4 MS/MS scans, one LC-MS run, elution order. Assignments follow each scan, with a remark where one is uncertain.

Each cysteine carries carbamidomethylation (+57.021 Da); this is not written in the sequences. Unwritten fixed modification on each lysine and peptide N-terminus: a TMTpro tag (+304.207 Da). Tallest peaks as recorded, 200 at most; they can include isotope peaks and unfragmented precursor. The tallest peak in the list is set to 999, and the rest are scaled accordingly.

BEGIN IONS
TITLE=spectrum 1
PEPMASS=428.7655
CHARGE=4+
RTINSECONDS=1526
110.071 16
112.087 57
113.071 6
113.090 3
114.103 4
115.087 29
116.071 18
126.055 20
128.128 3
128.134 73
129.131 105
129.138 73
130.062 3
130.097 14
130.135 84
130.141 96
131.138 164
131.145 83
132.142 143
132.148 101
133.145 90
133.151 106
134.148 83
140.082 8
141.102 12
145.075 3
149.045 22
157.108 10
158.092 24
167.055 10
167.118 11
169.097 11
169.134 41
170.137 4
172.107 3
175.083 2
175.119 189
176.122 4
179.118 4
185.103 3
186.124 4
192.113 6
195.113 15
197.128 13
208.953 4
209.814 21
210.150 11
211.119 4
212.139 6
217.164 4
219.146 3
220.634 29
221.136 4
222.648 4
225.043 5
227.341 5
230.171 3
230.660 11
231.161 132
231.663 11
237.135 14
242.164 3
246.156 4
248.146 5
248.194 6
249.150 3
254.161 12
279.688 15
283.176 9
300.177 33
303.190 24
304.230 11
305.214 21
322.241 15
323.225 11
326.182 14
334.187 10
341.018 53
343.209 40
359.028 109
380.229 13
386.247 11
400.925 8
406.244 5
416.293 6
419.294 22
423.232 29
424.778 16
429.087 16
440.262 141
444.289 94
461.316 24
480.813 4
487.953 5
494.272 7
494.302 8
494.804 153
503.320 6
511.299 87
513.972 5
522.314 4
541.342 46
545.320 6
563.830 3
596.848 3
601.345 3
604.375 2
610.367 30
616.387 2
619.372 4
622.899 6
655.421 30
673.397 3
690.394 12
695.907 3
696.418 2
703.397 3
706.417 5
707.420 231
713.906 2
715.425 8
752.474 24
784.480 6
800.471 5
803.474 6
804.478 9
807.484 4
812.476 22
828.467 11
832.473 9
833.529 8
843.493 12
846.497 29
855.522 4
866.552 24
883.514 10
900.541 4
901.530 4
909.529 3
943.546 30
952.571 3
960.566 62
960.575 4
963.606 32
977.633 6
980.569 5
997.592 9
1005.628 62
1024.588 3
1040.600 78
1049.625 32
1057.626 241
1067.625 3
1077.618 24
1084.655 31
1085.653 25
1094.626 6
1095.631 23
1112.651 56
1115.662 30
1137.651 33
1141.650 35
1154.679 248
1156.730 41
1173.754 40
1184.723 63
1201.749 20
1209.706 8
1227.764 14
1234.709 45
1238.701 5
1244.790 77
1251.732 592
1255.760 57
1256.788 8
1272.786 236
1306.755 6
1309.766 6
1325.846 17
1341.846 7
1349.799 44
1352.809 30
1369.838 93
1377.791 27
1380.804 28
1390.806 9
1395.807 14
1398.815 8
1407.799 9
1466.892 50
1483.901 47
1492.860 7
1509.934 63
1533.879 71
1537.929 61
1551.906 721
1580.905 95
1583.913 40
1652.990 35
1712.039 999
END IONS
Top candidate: RPPPPRPVAPPAR 0.99
Modifications: only the fixed ones
Formula: C72[13C]7H131N23[15N]2O17
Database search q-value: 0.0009
Fragment annotation: 1712.039 parent, 1251.732 y12, 1154.679 y11, 1057.626 y10, 1272.786 b9, 707.420 y7, 175.119 y1, 131.138 tag reporter, 494.804 b6-NH3^2+, 132.142 tag reporter, 440.262 y4, 231.161 b1^2+, 133.151 tag reporter, 129.131 tag reporter, 132.148 tag reporter, 130.141 tag reporter, 1369.838 b10, 133.145 tag reporter, 511.299 y5, 130.135 tag reporter, 134.148 tag reporter, 131.145 tag reporter, 1040.600 y10-NH3, 1244.790 a9, 129.138 tag reporter, 128.134 tag reporter, 1184.723 b8-NH3, 1509.934 a12, 960.566 y9, 1005.628 b6, 1537.929 b12, 112.087 Imm-R-NH3, 1255.760 b9-NH3, 1466.892 b11, 541.342 b2-NH3, 1234.709 y12-NH3, 169.134 internal PV-CO, 343.209 y3, 1173.754 a8, 1137.651 y11-NH3, 655.421 b3, 943.546 y9-NH3, 1352.809 b10-NH3, 610.367 y6, 220.634 y4^2+, 423.232 y4-NH3, 846.497 y8-NH3, 461.316 b1, 752.474 b4, 158.092 y1-NH3, 305.214 tag ion, 1201.749 b8, 195.113 internal PP, 279.688 b2^2+, 326.182 y3-NH3, 197.128 internal PV, 141.102 internal AP-CO, 690.394 y7-NH3, 254.161 internal PR, 167.118 internal PP-CO, 169.097 internal AP, 231.663 b1^2+ isotope, 157.108 y1-H2O, 1341.846 a10, 494.272 y5-NH3, 545.320 internal PPPPR, 503.320 b6^2+, 977.633 a6, 221.136 y4^2+ isotope, 176.122 y1 isotope, 170.137 internal PV-CO isotope, 246.156 y2, 113.090 Imm-R-NH3 isotope, 128.128 tag reporter, 172.107 y3^2+

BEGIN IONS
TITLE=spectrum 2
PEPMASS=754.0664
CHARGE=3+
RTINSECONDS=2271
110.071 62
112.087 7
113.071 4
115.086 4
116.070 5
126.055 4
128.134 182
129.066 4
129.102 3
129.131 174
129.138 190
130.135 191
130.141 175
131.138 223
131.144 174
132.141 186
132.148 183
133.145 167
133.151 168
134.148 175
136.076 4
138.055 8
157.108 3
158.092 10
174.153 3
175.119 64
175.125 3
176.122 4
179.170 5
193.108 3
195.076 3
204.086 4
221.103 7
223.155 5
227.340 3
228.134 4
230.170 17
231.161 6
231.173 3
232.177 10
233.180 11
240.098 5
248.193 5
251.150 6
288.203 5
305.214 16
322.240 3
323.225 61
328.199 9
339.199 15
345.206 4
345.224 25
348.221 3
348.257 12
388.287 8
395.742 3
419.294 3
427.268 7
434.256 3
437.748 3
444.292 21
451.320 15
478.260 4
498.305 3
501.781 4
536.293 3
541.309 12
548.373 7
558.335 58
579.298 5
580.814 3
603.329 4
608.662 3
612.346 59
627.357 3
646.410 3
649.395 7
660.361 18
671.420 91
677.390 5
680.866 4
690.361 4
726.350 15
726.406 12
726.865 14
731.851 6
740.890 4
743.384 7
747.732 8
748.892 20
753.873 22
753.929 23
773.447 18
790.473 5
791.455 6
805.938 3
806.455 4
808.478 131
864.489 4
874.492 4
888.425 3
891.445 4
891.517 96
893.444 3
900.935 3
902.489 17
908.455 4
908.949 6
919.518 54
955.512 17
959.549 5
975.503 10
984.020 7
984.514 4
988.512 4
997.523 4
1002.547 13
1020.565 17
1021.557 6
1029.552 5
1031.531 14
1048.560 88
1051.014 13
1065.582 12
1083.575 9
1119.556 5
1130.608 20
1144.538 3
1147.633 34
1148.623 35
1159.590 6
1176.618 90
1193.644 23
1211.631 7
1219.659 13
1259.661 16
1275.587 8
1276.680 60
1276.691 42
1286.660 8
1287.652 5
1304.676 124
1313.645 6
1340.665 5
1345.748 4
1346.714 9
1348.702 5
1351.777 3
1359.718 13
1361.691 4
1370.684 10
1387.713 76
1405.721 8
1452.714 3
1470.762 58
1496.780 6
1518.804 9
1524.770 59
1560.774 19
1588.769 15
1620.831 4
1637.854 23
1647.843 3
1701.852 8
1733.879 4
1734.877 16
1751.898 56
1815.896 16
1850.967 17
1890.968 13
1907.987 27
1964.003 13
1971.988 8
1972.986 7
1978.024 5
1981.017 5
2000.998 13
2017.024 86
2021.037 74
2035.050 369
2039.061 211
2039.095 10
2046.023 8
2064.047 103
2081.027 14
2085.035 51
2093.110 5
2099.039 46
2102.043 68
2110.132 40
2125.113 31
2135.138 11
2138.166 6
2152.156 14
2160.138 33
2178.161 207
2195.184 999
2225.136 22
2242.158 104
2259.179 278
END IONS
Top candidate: RSELEEQQM[Oxidation]HLNVGLR at M+1 0.99
Modifications: oxidation on M9
Formula: C88[13C]7H160N28[15N]2O31S
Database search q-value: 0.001
Fragment annotation: 2259.179 parent, 131.138 tag reporter, 130.135 tag reporter, 129.138 tag reporter, 132.141 tag reporter, 132.148 tag reporter, 128.134 tag reporter, 130.141 tag reporter, 134.148 tag reporter, 131.144 tag reporter, 129.131 tag reporter, 133.151 tag reporter, 133.145 tag reporter, 808.478 y7, 1304.676 b8, 891.517 a5, 671.420 y6, 1176.618 b7, 1048.560 b6, 1387.713 b9-CH4SO, 175.119 y1, 110.071 Imm-H, 1276.680 a8, 1524.770 b10-CH4SO, 558.335 y5, 1751.898 b12-CH4SO, 919.518 b5, 1148.623 a7, 1147.633 y10-CH4SO, 1907.987 b14-CH4SO, 345.224 y3, 1637.854 b11-CH4SO, 444.292 y4, 1560.774 a10, 660.361 b3-NH3, 773.447 b4-NH3, 955.512 y8, 1020.565 a6, 902.489 b5-NH3, 1850.967 b13-CH4SO, 1734.877 y15-CH4SO, 305.214 tag ion, 1815.896 b12, 339.199 b3^2+, 1588.769 b10, 1031.531 b6-NH3, 541.309 y5-NH3, 158.092 y1-NH3, 1518.804 y13-CH4SO, 328.199 y3-NH3, 1083.575 y9, 747.732 parent-H2O^3+, 1701.852 b11, 1405.721 y12-CH4SO, 1286.660 b8-H2O, 1971.988 b14, 649.395 a3, 427.268 y4-NH3, 1972.986 b14 isotope, 112.087 Imm-R-NH3, 1211.631 y10, 231.161 b1^2+, 791.455 y7-NH3, 1159.590 b7-NH3, 908.949 b12^2+ isotope, 1340.665 y11, 790.473 b4, 288.203 y2, 677.390 b3, 478.260 y8^2+, 908.455 b12^2+, 176.122 y1 isotope, 395.742 b4^2+, 1647.843 y14-CH4SO, 157.108 y1-H2O

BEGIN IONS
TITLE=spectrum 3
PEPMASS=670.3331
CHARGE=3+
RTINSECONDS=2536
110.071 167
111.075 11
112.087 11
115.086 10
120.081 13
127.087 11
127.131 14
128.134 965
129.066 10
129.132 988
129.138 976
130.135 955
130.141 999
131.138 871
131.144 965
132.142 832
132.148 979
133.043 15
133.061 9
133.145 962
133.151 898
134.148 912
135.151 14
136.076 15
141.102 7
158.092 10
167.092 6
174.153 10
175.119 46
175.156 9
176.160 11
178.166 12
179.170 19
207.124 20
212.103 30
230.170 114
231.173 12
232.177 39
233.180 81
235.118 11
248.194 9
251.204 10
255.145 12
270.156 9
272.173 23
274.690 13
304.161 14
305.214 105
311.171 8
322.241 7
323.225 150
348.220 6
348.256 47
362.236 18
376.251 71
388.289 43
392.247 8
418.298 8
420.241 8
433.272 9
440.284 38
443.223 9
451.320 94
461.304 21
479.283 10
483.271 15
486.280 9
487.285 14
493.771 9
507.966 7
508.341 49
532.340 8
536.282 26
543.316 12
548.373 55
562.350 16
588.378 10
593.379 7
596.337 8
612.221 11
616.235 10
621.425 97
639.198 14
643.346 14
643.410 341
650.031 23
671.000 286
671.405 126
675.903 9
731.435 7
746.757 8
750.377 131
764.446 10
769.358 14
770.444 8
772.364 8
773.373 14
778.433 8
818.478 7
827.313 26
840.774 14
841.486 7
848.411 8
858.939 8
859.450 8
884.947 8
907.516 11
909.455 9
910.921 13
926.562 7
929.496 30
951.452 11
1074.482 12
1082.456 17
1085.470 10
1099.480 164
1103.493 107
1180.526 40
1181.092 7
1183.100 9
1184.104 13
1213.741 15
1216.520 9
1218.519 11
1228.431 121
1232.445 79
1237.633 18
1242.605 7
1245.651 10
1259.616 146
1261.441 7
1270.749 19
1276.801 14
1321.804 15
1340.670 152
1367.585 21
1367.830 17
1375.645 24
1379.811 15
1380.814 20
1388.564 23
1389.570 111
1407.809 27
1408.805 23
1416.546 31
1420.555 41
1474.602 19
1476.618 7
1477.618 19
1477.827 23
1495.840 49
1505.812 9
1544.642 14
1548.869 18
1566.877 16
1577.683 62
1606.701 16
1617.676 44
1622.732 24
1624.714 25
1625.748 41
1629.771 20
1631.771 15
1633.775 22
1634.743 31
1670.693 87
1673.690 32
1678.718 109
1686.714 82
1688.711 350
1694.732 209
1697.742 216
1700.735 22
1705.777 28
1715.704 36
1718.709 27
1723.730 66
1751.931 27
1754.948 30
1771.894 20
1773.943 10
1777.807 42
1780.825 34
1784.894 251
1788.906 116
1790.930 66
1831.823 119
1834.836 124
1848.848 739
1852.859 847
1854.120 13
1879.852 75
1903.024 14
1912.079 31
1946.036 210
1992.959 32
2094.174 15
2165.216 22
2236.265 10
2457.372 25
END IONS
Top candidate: ACVDSNENGDLGK and a sodium ion in place of a proton (+21.982 Da), position not fixed by the fragments 0.40
Fragment annotation: 130.141 tag reporter, 129.132 tag reporter, 132.148 tag reporter, 129.138 tag reporter, 131.144 tag reporter, 128.134 tag reporter, 133.145 tag reporter, 130.135 tag reporter, 134.148 tag reporter, 133.151 tag reporter, 131.138 tag reporter, 132.142 tag reporter, 1259.616 y9, 750.377 b4, 305.214 tag ion, 621.425 y3, 451.320 y1, 376.251 b1, 508.341 y2, 348.256 a1, 929.496 y6, 536.282 b2, 1388.564 b10, 133.043 Imm-C(cam), 127.131 tag reporter, 135.151 tag reporter, 951.452 b6

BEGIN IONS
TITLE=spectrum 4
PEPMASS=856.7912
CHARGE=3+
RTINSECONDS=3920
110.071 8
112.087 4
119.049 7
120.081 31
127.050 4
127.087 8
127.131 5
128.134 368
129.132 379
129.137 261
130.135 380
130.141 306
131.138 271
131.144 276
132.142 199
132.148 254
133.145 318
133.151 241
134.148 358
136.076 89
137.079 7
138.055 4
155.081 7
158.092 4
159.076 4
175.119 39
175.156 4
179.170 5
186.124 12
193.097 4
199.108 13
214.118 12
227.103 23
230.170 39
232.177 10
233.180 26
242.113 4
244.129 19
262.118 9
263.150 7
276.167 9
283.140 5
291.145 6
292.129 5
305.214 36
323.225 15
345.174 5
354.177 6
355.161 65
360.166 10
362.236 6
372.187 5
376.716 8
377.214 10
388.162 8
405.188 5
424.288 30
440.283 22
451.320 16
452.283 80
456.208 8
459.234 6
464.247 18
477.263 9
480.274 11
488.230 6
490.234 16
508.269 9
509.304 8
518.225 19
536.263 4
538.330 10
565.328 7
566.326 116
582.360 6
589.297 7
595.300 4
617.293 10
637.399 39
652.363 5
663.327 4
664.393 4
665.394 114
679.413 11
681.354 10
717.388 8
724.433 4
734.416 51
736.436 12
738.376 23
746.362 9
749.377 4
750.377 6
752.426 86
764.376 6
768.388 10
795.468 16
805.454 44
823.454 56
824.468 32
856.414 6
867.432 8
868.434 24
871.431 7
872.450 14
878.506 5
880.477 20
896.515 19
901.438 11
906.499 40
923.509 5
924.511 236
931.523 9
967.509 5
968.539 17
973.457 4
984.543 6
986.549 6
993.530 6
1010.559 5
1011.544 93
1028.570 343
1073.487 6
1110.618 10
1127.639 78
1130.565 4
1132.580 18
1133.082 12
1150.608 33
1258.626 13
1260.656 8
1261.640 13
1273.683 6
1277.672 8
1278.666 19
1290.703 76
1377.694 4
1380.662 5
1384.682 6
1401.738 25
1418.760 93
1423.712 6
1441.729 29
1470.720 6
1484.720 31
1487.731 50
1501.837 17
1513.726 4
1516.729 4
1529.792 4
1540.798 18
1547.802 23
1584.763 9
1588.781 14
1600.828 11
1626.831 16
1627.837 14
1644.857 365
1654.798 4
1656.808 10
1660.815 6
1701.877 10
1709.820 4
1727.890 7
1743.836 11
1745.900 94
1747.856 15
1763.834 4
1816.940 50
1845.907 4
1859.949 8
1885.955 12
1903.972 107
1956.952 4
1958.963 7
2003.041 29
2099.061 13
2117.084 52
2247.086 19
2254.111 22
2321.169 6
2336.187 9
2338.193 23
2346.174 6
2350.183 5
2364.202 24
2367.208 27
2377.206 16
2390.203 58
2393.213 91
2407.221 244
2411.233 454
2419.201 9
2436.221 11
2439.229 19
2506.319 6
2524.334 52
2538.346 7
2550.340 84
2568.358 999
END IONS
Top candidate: no confident match

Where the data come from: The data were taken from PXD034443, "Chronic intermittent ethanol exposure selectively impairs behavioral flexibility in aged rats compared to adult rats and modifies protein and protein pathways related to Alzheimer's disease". Organism: Rattus norvegicus. Conditions of this sample: material: hippocampus; time: aged (70 weeks old at start); tmt mix: ethanol gavage and water gavage rats; fraction: 16. The protease used was trypsin. Tandem mass spectra were obtained on Q Exactive HF.